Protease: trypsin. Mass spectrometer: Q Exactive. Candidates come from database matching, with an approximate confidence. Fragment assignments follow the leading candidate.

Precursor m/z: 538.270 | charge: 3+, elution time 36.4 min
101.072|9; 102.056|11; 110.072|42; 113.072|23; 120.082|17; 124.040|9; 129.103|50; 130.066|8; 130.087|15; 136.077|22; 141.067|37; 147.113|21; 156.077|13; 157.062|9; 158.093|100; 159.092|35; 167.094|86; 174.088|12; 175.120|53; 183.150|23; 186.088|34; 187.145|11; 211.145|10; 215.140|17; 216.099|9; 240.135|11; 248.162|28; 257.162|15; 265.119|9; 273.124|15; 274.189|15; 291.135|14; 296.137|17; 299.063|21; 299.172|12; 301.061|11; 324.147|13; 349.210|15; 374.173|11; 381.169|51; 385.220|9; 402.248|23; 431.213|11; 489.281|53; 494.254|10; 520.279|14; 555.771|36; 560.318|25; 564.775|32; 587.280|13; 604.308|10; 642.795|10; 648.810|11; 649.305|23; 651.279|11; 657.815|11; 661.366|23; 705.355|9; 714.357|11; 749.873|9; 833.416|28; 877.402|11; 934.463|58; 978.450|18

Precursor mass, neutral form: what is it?
Subtract 1.00728 from the m/z and multiply the result by 3: 1611.788 Da.

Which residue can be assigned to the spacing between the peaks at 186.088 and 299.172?
The gap amounts to 113.084; the matching residue is leucine or isoleucine (L/I) at residue mass 113.084.

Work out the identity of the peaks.
101.07 [imm Q]; 110.07 [imm H]; 158.09 [a2]; 159.09 [imm W]; 175.12 [y1]; 186.09 [b2]; 216.10 [internal-SQ]; 257.16 [y2-NH3]; 274.19 [y2]; 296.14 [internal-H(+57.02)T]; 299.17 [b3]; 381.17 [internal-WH(+57.02)]; 385.22 [y3-NH3]; 402.25 [y3]; 489.28 [y4]; 494.25 [internal-LWH(+57.02)]; 555.77 [y10-H2O++]; 560.32 [y5]; 564.78 [y10++]; 648.81 [y11-H2O++]; 649.31 [y11-NH3++]; 657.82 [y11++]; 661.37 [y6]; 705.36 [y12-H2O++]; 714.36 [y12++]; 749.87 [y13++]; 833.42 [y8]; 934.46 [y9]

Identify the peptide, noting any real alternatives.
NALWH(+57.02)TGDTASQVR (0.90)